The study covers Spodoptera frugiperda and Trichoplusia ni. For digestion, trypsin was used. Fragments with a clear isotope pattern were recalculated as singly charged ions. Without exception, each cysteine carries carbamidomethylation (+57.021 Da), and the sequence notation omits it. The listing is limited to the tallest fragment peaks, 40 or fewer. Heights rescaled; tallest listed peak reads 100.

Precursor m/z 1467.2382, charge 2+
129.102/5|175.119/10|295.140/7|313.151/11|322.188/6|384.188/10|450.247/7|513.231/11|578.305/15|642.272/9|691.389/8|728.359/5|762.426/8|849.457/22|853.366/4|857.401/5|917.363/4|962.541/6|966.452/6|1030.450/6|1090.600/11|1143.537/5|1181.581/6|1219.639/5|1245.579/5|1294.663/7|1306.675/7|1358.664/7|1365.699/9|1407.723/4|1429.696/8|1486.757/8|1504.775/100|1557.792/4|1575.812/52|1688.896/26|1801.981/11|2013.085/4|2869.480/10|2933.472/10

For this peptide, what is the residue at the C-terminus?
Arginine [R].

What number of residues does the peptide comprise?
The peptide has 26 residues.

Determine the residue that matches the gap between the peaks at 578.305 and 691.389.
It works out to 113.084, which fits leucine or isoleucine (L/I) (residue mass 113.084).

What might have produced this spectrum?
SKPSQAEEM(ox)QLLAPTSEQISAIQQFR (prob. 0.99)

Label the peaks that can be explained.
175.119 y(1)
322.188 y(2)
450.247 y(3)
578.305 y(4)
691.389 y(5)
762.426 y(6)
849.457 y(7)
962.541 y(8)
1090.600 y(9)
1219.639 y(10)
1306.675 y(11)
1407.723 y(12)
1504.775 y(13)
1575.812 y(14)
1688.896 y(15)
1801.981 y(16)
728.359 b(7)
857.401 b(8)
1245.579 b(11)
1358.664 b(12)
1429.696 b(13)
1486.757 y(13)-18
1557.792 y(14)-18
2013.085 y(18)-64
1181.581 b(11)-64
1294.663 b(12)-64
1365.699 b(13)-64
2933.472 precursor
295.140 int PSQ-18
313.151 int PSQ
384.188 int PSQA
513.231 int PSQAE
642.272 int PSQAEE

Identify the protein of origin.
Adenylyl cyclase-associated protein (LOC118271515, A0A9R0D7G0, Spodoptera frugiperda), residues 388 to 413; number of other genes with the same peptide: 2.

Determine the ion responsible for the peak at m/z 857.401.
The ion at m/z 857.401 is b(8), corresponding to the first 8 residues (SKPSQAEE), charge 1+.

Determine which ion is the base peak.
m/z 1504.775 is y(13): the last 13 residues (PTSEQISAIQQFR), charge 1+.